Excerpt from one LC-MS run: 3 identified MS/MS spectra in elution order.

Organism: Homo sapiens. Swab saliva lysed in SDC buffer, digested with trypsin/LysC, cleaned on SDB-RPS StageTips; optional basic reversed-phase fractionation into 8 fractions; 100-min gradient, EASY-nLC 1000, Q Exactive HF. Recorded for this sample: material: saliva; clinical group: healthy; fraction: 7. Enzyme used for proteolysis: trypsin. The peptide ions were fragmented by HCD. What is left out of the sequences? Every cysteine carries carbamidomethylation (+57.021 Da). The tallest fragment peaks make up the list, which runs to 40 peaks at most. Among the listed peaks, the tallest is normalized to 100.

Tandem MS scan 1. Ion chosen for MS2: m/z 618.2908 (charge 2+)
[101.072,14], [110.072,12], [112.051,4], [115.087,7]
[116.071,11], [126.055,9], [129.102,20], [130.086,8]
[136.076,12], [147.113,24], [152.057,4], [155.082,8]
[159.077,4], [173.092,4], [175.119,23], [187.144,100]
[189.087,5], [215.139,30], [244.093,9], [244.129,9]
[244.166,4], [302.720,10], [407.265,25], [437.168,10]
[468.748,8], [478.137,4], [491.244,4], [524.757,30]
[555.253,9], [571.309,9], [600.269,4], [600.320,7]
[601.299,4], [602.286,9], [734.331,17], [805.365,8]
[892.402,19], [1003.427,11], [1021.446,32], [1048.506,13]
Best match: TIESAN(deam)QQTDK
Estimated probability: 85%
Could also be: TIESANQ(deam)QTDK (15%)
Share of listed intensity explained: 56%
Protein's organism: Homo sapiens
Peak identities (top candidate): imm. Q 101.072, y1-H2O 129.102, y1-NH3 130.086, y1 147.113, SA internal 159.077, a2 187.144, b2 215.139, N(deam)Q internal 244.093, y2-H2O 244.129, y4 491.244, y5-H2O 601.299, y6 734.331, y7 805.365, y8 892.402, y9-H2O 1003.427, y9 1021.446

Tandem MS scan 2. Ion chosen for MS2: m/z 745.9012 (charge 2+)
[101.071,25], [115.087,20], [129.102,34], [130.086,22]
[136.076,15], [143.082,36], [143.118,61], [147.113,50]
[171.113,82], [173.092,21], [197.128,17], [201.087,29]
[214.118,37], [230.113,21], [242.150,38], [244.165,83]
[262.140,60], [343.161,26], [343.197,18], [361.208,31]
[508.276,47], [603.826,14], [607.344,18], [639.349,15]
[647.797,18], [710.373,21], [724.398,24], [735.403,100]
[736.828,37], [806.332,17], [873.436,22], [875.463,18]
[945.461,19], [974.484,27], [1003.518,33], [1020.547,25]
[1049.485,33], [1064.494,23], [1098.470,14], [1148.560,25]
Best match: AVATQQR(cit)GAVFVDK
Estimated probability: 99%
Share of listed intensity explained: 55%
Protein's organism: Homo sapiens
Peak identities: imm. Q 101.071, y1-H2O 129.102, y1-NH3 130.086, a2 143.118, y1 147.113, b2 171.113, AT internal 173.092, TQ internal 230.113, b3 242.150, y2 262.140, b4 343.197, y3 361.208, y4 508.276, y5 607.344, y7 735.403, y8-NH3 875.463, y9-NH3 1003.518, y9 1020.547

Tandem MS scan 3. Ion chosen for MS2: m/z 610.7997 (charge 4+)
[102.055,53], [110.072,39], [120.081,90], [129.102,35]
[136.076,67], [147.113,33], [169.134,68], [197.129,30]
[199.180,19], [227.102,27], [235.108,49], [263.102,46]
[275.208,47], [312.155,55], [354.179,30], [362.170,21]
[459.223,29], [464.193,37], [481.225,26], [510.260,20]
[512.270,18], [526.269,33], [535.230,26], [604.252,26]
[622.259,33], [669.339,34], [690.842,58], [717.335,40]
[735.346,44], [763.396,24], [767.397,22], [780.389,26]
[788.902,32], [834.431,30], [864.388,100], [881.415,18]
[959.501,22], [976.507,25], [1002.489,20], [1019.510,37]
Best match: YYHASLEPVDFVNAADESR(cit)KK
Estimated probability: 85%
Could also be: YYHASLEPVDFVN(deam)AADESRKK (15%)
Share of listed intensity explained: 87%
Protein's organism: Homo sapiens
Peak identities (top candidate): imm. E 102.055, imm. H 110.072, imm. F 120.081, y1-H2O 129.102, imm. Y 136.076, y1 147.113, PV-CO internal 169.134, PV internal 197.129, EP internal 227.102, DF-CO internal 235.108, DF internal 263.102, y2 275.208, PVD internal 312.155, VDF internal 362.170, PVDF internal 459.223, b3 464.193, b8++ 481.225, y9++ 510.260, y14+++ 526.269, b4 535.230, b5-H2O 604.252, b5 622.259, y12++ 690.842, b6-H2O 717.335, b6 735.346, y6 763.396, y14-NH3++ 780.389, y14++ 788.902, y7 834.431, b7 864.388, y9-NH3 1002.489, y9 1019.510